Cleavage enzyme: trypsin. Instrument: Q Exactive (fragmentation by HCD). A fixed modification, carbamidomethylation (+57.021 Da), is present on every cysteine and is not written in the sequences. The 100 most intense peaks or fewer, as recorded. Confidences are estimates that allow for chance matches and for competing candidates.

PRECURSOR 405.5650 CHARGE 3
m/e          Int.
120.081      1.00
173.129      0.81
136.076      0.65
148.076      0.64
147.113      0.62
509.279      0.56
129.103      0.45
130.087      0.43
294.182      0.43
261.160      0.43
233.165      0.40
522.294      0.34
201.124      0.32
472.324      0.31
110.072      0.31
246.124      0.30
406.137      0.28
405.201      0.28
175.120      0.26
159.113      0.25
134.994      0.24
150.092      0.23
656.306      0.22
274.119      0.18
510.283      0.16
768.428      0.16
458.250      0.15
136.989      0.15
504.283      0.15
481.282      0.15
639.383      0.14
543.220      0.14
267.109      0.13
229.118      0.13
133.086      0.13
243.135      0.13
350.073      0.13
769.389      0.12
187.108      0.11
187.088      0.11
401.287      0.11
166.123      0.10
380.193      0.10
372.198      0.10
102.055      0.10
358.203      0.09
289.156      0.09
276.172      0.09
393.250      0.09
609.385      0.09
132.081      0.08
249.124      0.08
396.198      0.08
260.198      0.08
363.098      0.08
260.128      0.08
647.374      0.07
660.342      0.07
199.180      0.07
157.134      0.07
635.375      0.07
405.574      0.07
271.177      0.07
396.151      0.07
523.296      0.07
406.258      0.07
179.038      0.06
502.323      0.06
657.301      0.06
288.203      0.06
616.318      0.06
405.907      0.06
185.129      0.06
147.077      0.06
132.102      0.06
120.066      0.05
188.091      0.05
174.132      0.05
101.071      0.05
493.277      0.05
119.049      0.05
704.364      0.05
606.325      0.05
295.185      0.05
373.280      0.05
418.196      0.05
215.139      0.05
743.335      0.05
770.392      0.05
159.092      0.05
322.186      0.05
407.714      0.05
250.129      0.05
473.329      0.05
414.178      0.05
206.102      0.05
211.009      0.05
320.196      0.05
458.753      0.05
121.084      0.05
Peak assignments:
147.113,y1 +K
260.198,y2 +I
373.280,y3 +L
502.323,y4 +E
639.383,y5 +H
320.196,y5^2+
768.428,y6 +E
458.250,y7^2+ +F
187.108,b2 +VS
129.103,y1-H2O
130.087,y1-NH3
159.113,a2
380.193,internal HEL
396.151,internal EHE
414.178,internal FEH
493.277,internal HELI
543.220,internal FEHE
102.055,Imm-E
110.072,Imm-H
120.081,Imm-F
121.084,Imm-F isotope
458.753,y7^2+ isotope
Suggested sequence: VSLFEHELIK (confidence 99%)
Precursor mass error: +2.1 ppm | Explained intensity: 28% | Bond coverage: 8 of 9 | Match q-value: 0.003 | Stretches of unproven order: V1-S2